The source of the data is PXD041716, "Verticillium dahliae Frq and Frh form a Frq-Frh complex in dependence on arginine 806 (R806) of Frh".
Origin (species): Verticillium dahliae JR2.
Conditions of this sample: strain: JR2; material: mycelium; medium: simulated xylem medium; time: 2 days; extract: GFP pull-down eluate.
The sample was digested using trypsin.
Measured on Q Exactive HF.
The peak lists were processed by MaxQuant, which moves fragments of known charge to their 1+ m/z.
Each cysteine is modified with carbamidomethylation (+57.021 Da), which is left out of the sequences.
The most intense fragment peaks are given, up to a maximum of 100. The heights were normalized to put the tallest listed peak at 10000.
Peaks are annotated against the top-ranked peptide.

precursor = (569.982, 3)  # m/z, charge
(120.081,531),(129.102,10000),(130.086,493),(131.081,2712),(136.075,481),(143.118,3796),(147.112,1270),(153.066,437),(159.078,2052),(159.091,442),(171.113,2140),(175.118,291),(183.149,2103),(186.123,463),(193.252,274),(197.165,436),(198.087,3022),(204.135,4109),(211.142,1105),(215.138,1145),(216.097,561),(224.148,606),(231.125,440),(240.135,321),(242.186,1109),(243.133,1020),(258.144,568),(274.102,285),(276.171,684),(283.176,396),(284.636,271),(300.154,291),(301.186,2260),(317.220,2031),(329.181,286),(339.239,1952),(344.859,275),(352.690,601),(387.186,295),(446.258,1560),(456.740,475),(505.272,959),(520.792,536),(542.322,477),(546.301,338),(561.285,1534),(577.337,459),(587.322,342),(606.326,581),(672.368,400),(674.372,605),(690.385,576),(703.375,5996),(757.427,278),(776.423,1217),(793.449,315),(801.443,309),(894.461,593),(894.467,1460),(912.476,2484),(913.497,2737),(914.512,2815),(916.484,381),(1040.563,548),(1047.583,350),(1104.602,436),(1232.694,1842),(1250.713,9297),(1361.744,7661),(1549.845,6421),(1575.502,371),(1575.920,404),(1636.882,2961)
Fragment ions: 129.102 is y1-18 | 130.086 is y1-17 | 131.081 is a2 | 143.118 is internal GI-28 | 147.112 is y1 | 159.078 is b2 | 171.113 is internal GI | 183.149 is internal PL-28 | 186.123 is y2-18 | 198.087 is b3-18 | 204.135 is y2 | 211.142 is internal PL | 215.138 is internal TI | 216.097 is b3 | 240.135 is internal SGI-18 | 242.186 is internal LK | 243.133 is internal IE | 258.144 is internal SGI | 300.154 is internal GIE | 301.186 is a4 | 317.220 is y3 | 329.181 is b4 | 339.239 is internal PLK | 387.186 is internal SGIE | 446.258 is y4 | 456.740 is y8^2+ | 520.792 is y9^2+ | 546.301 is y15^3+ | 561.285 is y5 | 577.337 is y10^2+ | 674.372 is y6 | 690.385 is y12^2+ | 894.467 is y8-18 | 912.476 is y8 | 916.484 is b9-17 | 1040.563 is y9 | 1232.694 is y11-18 | 1250.713 is y11 | 1361.744 is y12-18 | 1549.845 is y14 | 1636.882 is y15
Top hit: ASGIEPLKHTIDELGK 99%
Modified residues: none
Molecular formula: C75H126N20O25
Calculated monoisotopic mass: 1706.9203 Da
Cleavages seen: 14 of 15
Source protein: Endothelin-converting enzyme (BJF96_g6843, A0A444RT65)
Residues: 171-186
Species: Verticillium dahliae
Precursor neutral mass: 1706.924 Da
Residues whose order the peaks leave open: H9-T10